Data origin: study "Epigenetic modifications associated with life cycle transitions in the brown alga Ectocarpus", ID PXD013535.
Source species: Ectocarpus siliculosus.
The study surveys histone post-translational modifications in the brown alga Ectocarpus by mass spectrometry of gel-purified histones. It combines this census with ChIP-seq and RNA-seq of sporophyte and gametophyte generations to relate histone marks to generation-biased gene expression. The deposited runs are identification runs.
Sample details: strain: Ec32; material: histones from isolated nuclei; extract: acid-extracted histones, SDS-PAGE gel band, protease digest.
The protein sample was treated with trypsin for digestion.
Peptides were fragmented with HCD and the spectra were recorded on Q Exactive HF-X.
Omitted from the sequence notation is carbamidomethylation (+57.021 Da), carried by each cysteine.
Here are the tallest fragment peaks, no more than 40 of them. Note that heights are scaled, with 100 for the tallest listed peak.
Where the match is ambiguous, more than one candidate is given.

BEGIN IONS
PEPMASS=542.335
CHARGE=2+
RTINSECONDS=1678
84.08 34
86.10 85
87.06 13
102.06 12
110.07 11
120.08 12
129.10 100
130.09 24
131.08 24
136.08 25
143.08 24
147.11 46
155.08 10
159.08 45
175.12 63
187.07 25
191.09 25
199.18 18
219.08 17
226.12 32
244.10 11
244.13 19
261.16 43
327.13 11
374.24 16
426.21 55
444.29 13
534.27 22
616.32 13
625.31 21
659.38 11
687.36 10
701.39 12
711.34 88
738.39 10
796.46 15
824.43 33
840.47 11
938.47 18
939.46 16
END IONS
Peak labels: 86.10 is immonium L/I | 102.06 is immonium E | 175.12 is y1+ | 199.18 is a2+ | 444.29 is y4+ | 701.39 is y6+ | 796.46 is b7+ | 840.47 is y7-NH3+
ID: ILRQEGVIR
Conf.: high
Also possible: none
Modifications: none | Formula: C47H86N16O13 | Share of listed intensity explained: 21% | Species: Ectocarpus siliculosus | Observed mass: 1082.655 Da | Order not shown by the fragments: I1-R3, Q4-E5, G6-V7